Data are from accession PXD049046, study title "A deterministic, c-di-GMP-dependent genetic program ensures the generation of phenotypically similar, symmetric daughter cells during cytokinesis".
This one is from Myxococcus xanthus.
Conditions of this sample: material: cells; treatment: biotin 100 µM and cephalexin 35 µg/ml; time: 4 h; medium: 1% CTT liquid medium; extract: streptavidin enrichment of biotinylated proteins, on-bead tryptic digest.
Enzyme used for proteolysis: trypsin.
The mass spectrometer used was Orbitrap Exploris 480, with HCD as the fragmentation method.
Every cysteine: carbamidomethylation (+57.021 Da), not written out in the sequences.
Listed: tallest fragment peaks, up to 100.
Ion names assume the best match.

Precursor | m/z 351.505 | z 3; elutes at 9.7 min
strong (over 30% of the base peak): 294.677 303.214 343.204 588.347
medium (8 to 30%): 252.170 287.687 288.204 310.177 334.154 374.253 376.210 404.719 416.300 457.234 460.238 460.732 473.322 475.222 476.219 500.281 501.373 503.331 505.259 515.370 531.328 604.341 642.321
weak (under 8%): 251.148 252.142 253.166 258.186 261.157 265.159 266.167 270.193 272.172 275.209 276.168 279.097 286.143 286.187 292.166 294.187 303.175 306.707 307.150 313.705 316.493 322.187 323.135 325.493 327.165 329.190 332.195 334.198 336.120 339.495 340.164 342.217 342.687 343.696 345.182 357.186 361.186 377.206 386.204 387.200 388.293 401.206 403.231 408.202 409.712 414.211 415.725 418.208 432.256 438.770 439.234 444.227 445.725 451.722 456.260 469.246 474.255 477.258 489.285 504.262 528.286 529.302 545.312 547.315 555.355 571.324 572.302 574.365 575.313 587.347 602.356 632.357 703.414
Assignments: 303.214 [y2]; 374.253 [y3]; 473.322 [y4]; 588.347 [y5]; 294.677 [y5++]; 376.210 [y6++]; 404.719 [y7++]; 469.246 [y8++]; 286.187 [y2-NH3]; 571.324 [y5-NH3]; 460.238 [y8-H2O++]; 460.732 [y8-NH3++]; 286.143 [internal DVA]; 336.120 [internal GYD]
Peptide call: DEGYDVAKR
Posterior probability: 99%
Other contenders: none
Formula: C44H69N13O17
Calculated monoisotopic mass: 1051.4934 Da
Matched intensity: 32%
Another precursor seems to contribute: AREFAGGEGR (3+, m/z 350.51): 357.186 [b3]; 361.186 [y3]; 418.208 [y4]; 504.262 [b4]